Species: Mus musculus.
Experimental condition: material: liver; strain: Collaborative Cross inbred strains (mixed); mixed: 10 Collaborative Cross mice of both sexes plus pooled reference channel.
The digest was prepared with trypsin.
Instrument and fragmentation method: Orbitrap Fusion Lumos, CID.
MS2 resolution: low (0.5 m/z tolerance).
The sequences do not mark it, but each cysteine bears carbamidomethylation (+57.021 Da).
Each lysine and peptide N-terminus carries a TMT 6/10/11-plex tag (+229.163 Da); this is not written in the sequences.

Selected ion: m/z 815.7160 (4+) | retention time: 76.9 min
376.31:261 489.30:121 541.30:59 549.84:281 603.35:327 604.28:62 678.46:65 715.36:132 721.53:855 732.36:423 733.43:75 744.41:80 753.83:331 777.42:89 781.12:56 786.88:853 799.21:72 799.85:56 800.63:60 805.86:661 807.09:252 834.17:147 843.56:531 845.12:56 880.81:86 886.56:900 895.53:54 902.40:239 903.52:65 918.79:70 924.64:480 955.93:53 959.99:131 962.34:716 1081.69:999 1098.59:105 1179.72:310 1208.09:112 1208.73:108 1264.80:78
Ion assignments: y1 +K 376.31 | y2 +L 489.30 | y3 +N 603.35 | y4 +E 732.36 | y6 +GI 902.40 | y8 +PV 1098.59 | y8(2+) 549.84 | b9(2+) 895.53 | b10(2+) +E 959.99 | b11(3+) +N 678.46 | b12(2+) +E 1081.69 | b12(3+) 721.53 | b13(3+) +P 753.83 | b14(2+) +V 1179.72 | b14(3+) 786.88 | b15(2+) +G 1208.09 | b15(3+) 805.86 | b16(2+) +I 1264.80 | b16(3+) 843.56 | b17(3+) +E 886.56 | b18(3+) +N 924.64 | b19(3+) +L 962.34 | y3 M+1 604.28 | y4 M+1 733.43 | y6 M+1 903.52
Candidates:
  GKVKEFYSYENEPVGIENLK: near certain
Modifications: only the fixed ones | Calculated monoisotopic mass: 3258.8312 Da | Error: +1.1 ppm | Matched intensity: 87% | Cleavages seen: 11 of 19 | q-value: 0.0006 | Species: Mus musculus | Observed mass: 3258.835 Da | Order taken from the database: G1-Y9